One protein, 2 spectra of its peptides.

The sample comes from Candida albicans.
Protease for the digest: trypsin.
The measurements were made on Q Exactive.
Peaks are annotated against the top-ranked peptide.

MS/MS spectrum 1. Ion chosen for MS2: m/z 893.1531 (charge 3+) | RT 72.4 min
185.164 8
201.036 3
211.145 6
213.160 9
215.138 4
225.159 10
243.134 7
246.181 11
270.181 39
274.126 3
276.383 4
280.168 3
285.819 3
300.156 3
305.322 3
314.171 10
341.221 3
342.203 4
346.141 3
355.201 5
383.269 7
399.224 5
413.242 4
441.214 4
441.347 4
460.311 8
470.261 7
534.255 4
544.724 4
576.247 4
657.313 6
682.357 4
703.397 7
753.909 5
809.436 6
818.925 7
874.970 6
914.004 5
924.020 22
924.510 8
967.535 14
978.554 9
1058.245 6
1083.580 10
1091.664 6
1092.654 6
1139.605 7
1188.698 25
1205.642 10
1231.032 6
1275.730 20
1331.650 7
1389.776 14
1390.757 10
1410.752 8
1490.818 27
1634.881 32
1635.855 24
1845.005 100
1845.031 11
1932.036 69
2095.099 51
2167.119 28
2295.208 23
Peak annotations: 1845.005 = y17, 1932.036 = y18, 2095.099 = y19, 270.181 = b3, 1634.881 = y15, 1490.818 = y13, 1188.698 = y10, 2295.208 = y21, 1275.730 = y11, 1389.776 = y12, 246.181 = y2, 1083.580 = y20^2, 314.171 = int. LEA, 978.554 = y8, 213.160 = int. IV, 185.164 = int. IV-CO, 460.311 = y4, 243.134 = int. LE, 383.269 = b4, 703.397 = y6, 211.145 = int. PL, 1091.664 = y9, 809.436 = y15-NH3^2, 914.004 = y17-H2O^2, 342.203 = int. VLE, 413.242 = int. VLEA, 215.138 = int. TI
Likeliest peptide: GIVLEAYSPLGSTNSPLFKNETIVK
Reliability: 99%
Next best: none close

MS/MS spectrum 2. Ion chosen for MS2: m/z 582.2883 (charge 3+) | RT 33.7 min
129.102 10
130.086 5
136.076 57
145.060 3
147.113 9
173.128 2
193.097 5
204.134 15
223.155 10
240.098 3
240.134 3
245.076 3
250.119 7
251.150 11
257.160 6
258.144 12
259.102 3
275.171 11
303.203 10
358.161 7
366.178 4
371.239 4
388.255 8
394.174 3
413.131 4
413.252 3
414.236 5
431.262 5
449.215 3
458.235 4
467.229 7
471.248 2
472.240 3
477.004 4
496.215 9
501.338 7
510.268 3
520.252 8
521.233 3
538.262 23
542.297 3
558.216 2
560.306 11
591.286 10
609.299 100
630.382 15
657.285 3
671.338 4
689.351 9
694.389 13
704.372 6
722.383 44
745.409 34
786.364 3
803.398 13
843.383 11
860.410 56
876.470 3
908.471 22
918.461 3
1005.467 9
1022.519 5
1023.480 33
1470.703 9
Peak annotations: 609.299 = b6, 136.076 = immonium Y, 860.410 = y8, 722.383 = b7, 1023.480 = y9, 538.262 = b5, 204.134 = y2, 694.389 = a7, 843.383 = y8-NH3, 560.306 = y5, 251.150 = b2, 223.155 = a2, 303.203 = y3, 591.286 = b6-H2O, 129.102 = y1-H2O, 689.351 = y6, 1005.467 = y9-H2O, 147.113 = y1, 520.252 = b5-H2O, 467.229 = b4, 704.372 = b7-H2O, 431.262 = y4, 130.086 = y1-NH3, 414.236 = y4-NH3, 671.338 = y6-H2O, 366.178 = b3, 542.297 = y5-H2O, 510.268 = a5, 449.215 = b4-H2O, 786.364 = y7-NH3, 413.252 = y4-H2O
Likeliest peptide: HIDTAAIYGNEEQVGK
Reliability: 99%
Next best: none close

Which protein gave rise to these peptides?
Glycerol 2-dehydrogenase (NADP(+)) (GCY1, Q5ADT4).

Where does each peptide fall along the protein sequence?
HIDTAAIYGNEEQVGK (50-65), GIVLEAYSPLGSTNSPLFKNETIVK (198-222).

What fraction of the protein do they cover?
The coverage comes to 41 of 295 residues, or 14%.